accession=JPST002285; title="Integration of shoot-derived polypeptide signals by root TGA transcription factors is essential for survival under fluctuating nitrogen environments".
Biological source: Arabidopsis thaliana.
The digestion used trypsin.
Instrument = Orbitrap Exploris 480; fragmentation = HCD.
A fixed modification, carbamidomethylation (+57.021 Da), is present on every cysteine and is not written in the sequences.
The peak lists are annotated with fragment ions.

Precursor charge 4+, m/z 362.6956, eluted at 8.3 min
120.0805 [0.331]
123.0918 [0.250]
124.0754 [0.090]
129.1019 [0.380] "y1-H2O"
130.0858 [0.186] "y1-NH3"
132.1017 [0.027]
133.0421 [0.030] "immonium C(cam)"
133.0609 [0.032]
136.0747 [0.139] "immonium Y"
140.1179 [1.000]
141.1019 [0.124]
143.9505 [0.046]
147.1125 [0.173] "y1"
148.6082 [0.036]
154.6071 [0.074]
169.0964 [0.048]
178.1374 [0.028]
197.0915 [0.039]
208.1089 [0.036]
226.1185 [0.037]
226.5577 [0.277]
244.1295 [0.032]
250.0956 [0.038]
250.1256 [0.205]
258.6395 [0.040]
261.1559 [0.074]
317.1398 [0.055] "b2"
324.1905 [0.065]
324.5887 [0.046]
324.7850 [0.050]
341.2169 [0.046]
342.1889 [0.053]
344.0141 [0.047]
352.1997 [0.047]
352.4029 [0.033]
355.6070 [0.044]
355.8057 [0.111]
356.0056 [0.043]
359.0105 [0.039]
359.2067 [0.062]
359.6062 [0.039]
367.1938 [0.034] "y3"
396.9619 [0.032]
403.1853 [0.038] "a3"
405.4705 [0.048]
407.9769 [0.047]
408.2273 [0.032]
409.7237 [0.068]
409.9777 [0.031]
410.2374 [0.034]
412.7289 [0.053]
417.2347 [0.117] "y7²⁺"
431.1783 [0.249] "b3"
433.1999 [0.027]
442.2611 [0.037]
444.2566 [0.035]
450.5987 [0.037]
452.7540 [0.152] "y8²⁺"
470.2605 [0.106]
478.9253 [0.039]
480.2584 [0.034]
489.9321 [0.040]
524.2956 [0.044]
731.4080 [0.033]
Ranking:
1) RCNIANRPVGYK (prob. 99%)
Calculated monoisotopic mass: 1446.7514 Da; Precursor mass error: +1.3 ppm; Matched intensity: 26%; Backbone bonds with an ion: 6 of 11; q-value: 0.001; From protein: AT5G05960 protein (At5g05960, Q9FI90); Position in protein: 98-109; Neutral mass: 1446.753 Da